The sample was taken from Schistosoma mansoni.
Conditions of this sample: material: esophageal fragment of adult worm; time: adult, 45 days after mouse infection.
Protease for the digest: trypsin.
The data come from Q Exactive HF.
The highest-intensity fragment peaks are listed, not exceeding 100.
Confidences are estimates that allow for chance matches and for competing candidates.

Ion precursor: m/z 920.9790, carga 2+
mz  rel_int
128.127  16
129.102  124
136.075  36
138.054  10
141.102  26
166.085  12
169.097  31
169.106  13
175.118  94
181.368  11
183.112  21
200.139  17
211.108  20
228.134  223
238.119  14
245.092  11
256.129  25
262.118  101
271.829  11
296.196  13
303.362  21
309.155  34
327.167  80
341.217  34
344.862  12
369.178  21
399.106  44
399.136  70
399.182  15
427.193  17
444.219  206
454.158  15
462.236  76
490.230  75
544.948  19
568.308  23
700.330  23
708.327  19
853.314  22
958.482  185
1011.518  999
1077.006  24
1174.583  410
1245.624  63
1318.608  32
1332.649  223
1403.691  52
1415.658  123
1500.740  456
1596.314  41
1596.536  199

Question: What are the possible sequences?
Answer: LNLPASAYPTQQLPGDR
Confidence: confident
Alternatives: nothing close

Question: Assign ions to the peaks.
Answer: 136.075 is Y immonium, 141.102 is int(PA-CO), 169.097 is int(PA), 175.118 is y1, 200.139 is a2, 211.108 is b2-NH3, 228.134 is b2, 238.119 is int(PAS-H2O), 256.129 is int(PAS), 309.155 is int(PTQ-H2O), 327.167 is int(PTQ), 341.217 is b3, 427.193 is y4-NH3, 444.219 is y4, 490.230 is int(YPTQ), 568.308 is int(PTQQL), 1011.518 is y9, 1174.583 is y10, 1245.624 is y11, 1332.649 is y12, 1403.691 is y13, 1500.740 is y14

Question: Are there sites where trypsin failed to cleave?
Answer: Zero missed sites.